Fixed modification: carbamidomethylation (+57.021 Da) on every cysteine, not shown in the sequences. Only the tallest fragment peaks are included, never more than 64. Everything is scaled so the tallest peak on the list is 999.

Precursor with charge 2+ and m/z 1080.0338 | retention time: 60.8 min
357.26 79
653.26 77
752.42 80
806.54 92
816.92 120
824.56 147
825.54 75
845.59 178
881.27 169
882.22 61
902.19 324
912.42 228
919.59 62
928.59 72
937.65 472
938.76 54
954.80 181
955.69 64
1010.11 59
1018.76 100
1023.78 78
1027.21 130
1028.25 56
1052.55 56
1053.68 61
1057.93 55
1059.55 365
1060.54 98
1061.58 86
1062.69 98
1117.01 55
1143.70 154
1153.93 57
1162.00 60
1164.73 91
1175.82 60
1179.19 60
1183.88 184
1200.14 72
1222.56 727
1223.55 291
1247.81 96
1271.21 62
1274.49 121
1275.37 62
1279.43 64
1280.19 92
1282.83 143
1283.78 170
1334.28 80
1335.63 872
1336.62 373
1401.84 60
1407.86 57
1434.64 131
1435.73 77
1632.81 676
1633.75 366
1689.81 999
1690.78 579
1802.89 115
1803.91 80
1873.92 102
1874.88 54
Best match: WVAIGPTVIYFCVEDSFR
Confidence: very strong
Molecular formula: C102H147N23O27S | Precursor mass error: -1.3 ppm | Share of listed intensity explained: 73% | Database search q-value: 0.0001 | Protein: Peptidase C1A papain C-terminal domain-containing protein (CHLRE_01g010832v5, A0A2K3E5G0) | Protein positions: 365-382 | Precursor neutral mass: 2158.053 Da
Ions assigned: {"y5": 653.26, "y6": 752.42, "y7": 912.42, "y8": 1059.55, "y9": 1222.56, "y10": 1335.63, "y11": 1434.64, "y13": 1632.81, "y13(2+)": 816.92, "y14": 1689.81, "y14(2+)": 845.59, "y15": 1802.89, "y15(2+)": 902.19, "y16": 1873.92, "b3": 357.26, "b8": 824.56, "b11": 1247.81, "b12": 1407.86, "y16-H2O(2+)": 928.59, "b8-H2O": 806.54, "b9-H2O": 919.59, "b9 or y16(2+)": 937.65, "b8 isotope": 825.54, "y8 isotope": 1060.54, "y9 isotope": 1223.55, "y10 isotope": 1336.62, "y11 isotope": 1435.73, "y13 isotope": 1633.75, "y14 isotope": 1690.78, "y15 isotope": 1803.91, "y16 isotope": 1874.88}

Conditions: This sample is of Chlamydomonas reinhardtii origin. Conditions of this sample: run type: fraction series; material: whole cells; fraction: 50. Digestion enzyme: trypsin. The method of fragmentation was CID. Fragment tolerance: 0.5 m/z.